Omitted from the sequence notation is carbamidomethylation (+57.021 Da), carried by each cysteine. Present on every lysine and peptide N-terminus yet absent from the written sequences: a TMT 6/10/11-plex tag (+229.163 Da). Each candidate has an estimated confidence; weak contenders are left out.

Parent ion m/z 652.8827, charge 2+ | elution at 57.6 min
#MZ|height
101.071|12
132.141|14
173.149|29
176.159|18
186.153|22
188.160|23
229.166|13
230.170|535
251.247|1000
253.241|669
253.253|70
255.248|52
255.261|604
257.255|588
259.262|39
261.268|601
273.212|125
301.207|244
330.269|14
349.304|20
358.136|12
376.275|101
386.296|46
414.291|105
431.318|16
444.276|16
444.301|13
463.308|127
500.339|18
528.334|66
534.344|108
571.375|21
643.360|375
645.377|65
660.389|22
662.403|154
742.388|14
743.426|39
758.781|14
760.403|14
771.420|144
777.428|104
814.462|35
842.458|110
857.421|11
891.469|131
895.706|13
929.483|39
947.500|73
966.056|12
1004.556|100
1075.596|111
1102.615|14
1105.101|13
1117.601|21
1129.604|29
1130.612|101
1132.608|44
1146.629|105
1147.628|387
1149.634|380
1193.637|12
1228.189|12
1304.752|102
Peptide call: ALNDQASK, secure
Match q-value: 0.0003
Order taken from the database: none
Peak labels:
ion	m/z
y1+	376.275
y2+	463.308
y3+	534.344
y4+	662.403
y5+	777.428
y6+	891.469
y7+	1004.556
b1+	301.207
b2+	414.291
b3+	528.334
b4+	643.360
b5+	771.420
b6+	842.458
b7+	929.483
y4-NH3+	645.377
y5-NH3+	760.403
a1+	273.212
a2+	386.296
a3+	500.339
a5+	743.426
a6+	814.462
precursor+	1304.752
internal NDQ	358.136
imm. Q	101.071
cleaved tag	230.170

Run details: Sample: Mytilus galloprovincialis. Sample details: run type: fraction series; material: gills; mixed conditions: control, solvent control (acetone) and TDCPP 10 µg/L at 7 and 28 days; extract: high pH reversed-phase peptide fraction; fraction: fraction 4. Enzyme: trypsin. MS instrument: LTQ Orbitrap Elite.